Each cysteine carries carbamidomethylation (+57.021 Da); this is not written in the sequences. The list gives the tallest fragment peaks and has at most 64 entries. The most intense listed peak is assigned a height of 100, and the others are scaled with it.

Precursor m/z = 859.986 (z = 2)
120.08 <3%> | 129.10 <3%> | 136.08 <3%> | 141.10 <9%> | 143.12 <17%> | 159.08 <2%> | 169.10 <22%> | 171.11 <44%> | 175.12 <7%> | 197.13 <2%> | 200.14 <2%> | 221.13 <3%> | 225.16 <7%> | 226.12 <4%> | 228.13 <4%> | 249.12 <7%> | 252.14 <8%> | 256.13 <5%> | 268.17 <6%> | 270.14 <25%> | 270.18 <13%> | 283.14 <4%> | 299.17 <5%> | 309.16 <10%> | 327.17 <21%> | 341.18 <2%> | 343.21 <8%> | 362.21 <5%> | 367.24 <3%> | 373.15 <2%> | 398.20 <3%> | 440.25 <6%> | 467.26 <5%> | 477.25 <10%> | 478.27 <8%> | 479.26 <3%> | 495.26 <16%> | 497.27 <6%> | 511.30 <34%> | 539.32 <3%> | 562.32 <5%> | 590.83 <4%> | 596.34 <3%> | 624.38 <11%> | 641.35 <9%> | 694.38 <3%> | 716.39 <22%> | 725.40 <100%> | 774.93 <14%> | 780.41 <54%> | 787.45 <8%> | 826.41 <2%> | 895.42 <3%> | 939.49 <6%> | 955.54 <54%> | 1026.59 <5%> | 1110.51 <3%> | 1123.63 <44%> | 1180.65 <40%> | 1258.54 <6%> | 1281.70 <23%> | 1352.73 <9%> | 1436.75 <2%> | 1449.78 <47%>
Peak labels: 175.12 (y1 +R), 343.21 (y3 +PA), 511.30 (y5 +PA), 624.38 (y6 +L), 787.45 (y7 +Y), 955.54 (y9 +PA), 478.27 (y9++), 1123.63 (y11 +PA), 562.32 (y11++), 1180.65 (y12 +G), 590.83 (y12++), 1281.70 (y13 +T), 641.35 (y13++), 1352.73 (y14 +A), 1449.78 (y15 +P), 725.40 (y15++), 774.93 (y16++ +V), 171.11 (b2 +AV), 270.18 (b3 +V), 367.24 (b4 +P), 539.32 (b6 +AT), 596.34 (b7 +G), 716.39 (y15-H2O++), 143.12 (a2), 141.10 (PA-CO internal), 159.08 (TG internal), 169.10 (PA internal), 197.13 (VP internal), 226.12 (GPA internal), 252.14 (PAT-H2O internal), 256.13 (TGP internal), 268.17 (VPA internal), 270.14 (PAT internal), 327.17 (PATG internal), 495.26 (PATGPA internal), 136.08 (imm. Y)
Candidate: AVVPATGPAPAYLPAPAR (99%)
Modified residues: none
Formula: C80H127N21O21
Explained intensity: 79%
Bonds covered: 12 of 17
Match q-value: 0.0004
Species: Psylliodes chrysocephalus
Neutral mass: 1717.957 Da

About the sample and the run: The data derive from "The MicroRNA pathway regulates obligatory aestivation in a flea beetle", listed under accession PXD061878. In terms of species, the sample is from Psylliodes chrysocephalus. The sample: material: whole body, adult females (pool of 4). The peptides come from proteins digested with trypsin. Run on Q Exactive, fragmented with HCD.